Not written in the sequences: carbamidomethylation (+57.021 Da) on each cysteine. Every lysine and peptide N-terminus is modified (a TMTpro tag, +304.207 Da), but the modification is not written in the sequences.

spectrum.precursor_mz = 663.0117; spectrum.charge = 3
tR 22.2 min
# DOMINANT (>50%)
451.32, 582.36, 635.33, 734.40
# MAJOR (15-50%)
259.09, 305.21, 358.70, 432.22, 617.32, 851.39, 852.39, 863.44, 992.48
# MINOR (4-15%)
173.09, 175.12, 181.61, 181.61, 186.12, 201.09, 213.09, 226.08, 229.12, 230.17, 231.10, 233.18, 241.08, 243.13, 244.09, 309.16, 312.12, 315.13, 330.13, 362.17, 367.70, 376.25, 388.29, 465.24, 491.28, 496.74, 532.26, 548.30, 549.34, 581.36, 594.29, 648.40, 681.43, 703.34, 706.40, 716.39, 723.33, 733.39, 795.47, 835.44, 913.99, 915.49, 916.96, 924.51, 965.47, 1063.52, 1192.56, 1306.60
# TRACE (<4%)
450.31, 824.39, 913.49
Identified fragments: {"y1": 451.32, "y2": 582.36, "y3": 681.43, "y4": 795.47, "y5": 924.51, "b1": 376.25, "b2": 491.28, "b3": 548.30, "b4": 635.33, "b5": 734.40, "b6": 863.44, "b7": 992.48, "b8": 1063.52, "b9": 1192.56, "b10": 1306.60, "b4-H2O": 617.32, "b5-H2O": 716.39, "a5": 706.40, "a6": 835.44, "int EA-CO": 173.09, "int EA": 201.09, "int EN-H2O": 226.08, "int VE": 229.12, "int EE-CO": 231.10, "int EE-H2O": 241.08, "int EN": 244.09, "int EE": 259.09, "int EEA-H2O": 312.12, "int AEN": 315.13, "int EEA": 330.13, "cleaved tag": 305.21}
Proposed sequence: ADGSVEEAENVMK
Confidence: 99%
Monoisotopic mass: 1986.0225 Da; Cleavages seen: 12 of 12; From protein: Nesprin-1 (SYNE1, Q8NF91); Position in protein: 573-585

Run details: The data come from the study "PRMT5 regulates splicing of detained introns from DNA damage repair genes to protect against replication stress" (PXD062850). The sample is from Homo sapiens. Recorded for this sample: material: Merkel cell carcinoma cells. Digestion protease: trypsin. For these measurements the instrument was Orbitrap Eclipse and fragmentation was done by HCD.